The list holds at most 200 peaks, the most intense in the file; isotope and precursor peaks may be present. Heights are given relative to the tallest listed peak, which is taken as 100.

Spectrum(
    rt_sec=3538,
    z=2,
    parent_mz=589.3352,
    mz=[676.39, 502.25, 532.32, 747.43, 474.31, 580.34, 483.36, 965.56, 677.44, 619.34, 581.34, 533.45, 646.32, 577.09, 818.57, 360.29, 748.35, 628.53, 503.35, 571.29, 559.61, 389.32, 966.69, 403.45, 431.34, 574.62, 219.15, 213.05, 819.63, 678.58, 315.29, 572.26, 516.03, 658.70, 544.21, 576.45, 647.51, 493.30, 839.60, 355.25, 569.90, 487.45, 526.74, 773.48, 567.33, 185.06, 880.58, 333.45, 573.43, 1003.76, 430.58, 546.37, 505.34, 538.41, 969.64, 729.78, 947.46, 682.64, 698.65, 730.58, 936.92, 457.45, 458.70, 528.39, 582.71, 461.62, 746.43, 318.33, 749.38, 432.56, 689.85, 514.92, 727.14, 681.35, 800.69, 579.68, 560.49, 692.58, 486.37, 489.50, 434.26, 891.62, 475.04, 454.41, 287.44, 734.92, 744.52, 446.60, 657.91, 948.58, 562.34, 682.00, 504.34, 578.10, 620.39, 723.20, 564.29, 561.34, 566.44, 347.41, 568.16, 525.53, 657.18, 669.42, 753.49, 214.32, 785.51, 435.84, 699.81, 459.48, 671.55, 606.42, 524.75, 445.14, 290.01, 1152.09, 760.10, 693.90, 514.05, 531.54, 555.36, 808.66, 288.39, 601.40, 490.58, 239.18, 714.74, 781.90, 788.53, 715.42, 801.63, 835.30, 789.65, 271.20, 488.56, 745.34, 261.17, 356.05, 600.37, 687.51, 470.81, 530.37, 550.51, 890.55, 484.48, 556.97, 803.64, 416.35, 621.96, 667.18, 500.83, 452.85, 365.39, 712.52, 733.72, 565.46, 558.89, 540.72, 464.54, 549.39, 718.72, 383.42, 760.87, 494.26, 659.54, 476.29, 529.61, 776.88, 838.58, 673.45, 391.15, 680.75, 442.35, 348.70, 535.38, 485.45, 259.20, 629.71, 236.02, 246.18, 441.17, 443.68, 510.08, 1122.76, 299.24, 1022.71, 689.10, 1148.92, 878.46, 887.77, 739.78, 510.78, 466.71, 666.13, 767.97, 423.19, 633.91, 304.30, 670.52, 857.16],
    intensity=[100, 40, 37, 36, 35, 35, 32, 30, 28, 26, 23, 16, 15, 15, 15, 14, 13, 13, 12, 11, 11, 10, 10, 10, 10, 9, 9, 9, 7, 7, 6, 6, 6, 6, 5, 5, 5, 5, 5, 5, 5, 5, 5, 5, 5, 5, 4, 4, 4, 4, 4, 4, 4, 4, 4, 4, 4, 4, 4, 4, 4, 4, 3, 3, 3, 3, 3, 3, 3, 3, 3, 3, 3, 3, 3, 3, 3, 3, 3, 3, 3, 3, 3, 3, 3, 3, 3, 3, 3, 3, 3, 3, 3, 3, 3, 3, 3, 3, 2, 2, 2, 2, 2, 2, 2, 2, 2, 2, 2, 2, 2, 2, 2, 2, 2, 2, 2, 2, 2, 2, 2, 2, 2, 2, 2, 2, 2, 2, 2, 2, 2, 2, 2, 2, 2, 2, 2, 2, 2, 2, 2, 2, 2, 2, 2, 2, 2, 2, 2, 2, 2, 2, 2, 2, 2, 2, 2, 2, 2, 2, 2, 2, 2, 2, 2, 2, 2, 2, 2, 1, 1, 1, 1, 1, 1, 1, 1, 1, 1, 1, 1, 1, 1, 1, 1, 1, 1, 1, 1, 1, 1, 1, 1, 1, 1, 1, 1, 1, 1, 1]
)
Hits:
- IVFAAGSPFLR: 99%
PTMs: none
Molecular formula: C57H88N14O13
Monoisotopic mass: 1176.6655 Da
Precursor error: -8.2 ppm
Intensity explained: 49%
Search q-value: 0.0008
Species: Homo sapiens
Measured neutral mass: 1176.656 Da
Fragment assignments: 213.05 b(2)+ | 360.29 b(3)+ | 431.34 b(4)+ | 474.31 y(9)-H2O++ or a(5)+ | 483.36 y(9)++ | 502.25 b(5)+ | 503.35 b(5)+ isotope | 532.32 y(4)+ | 533.45 y(4)+ isotope | 580.34 p-H2O++ | 601.40 y(5)-H2O+ | 619.34 y(5)+ | 620.39 y(5)+ isotope | 646.32 b(7)+ | 647.51 b(7)+ isotope | 676.39 y(6)+ | 677.44 y(6)+ isotope | 747.43 y(7)+ | 748.35 y(7)+ isotope | 818.57 y(8)+ | 819.63 y(8)+ isotope | 965.56 y(9)+ | 966.69 y(9)+ isotope

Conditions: The sample under study is from Homo sapiens. Digestion was done with trypsin. Fragmentation by CID; spectra measured on LTQ Orbitrap Velos. MS2 resolution: low (0.5 m/z tolerance).